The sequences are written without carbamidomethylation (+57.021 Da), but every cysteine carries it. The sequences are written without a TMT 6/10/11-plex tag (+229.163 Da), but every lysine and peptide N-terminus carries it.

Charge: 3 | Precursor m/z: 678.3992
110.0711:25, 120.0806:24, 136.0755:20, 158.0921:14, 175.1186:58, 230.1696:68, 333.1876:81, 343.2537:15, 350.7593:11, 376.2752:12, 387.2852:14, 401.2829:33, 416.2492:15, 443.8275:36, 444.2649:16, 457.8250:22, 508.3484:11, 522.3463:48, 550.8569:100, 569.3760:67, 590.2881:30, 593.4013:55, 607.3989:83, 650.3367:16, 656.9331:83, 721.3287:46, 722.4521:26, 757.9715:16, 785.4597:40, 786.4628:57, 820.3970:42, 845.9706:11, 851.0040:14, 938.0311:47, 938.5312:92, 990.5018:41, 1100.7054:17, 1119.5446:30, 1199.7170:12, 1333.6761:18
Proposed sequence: LKTIEGIVMAADSAR
How sure: 99%
Other possibilities: -
Mods: only the fixed ones; Elemental formula: C83[13C]8H159N21[15N]2O26S; Precursor error: +0.1 ppm; Bonds covered: 12 of 14; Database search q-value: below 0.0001
Peak labels:
ion	m/z
y1	175.1186
y3	333.1876
y6	590.2881
y7	721.3287
y8	820.3970
y10	990.5018
y11	1119.5446
y13	1333.6761
y14^2+	845.9706
b1	343.2537
b2^2+	350.7593
b3^2+	401.2829
b4^2+	457.8250
b5^2+	522.3463
b6	1100.7054
b6^2+	550.8569
b7^2+	607.3989
b8^2+	656.9331
b9^2+	722.4521
b10^2+	757.9715
b12^2+	851.0040
y1-NH3	158.0921
tag ion	230.1696

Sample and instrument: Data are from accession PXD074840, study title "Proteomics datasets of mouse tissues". Sample from Mus musculus. Conditions of this sample: strain: C57BL/6N; sex: male and female mixed in TMT set. The digest was prepared with trypsin. Instrument: Orbitrap Exploris 240 (fragmentation by HCD).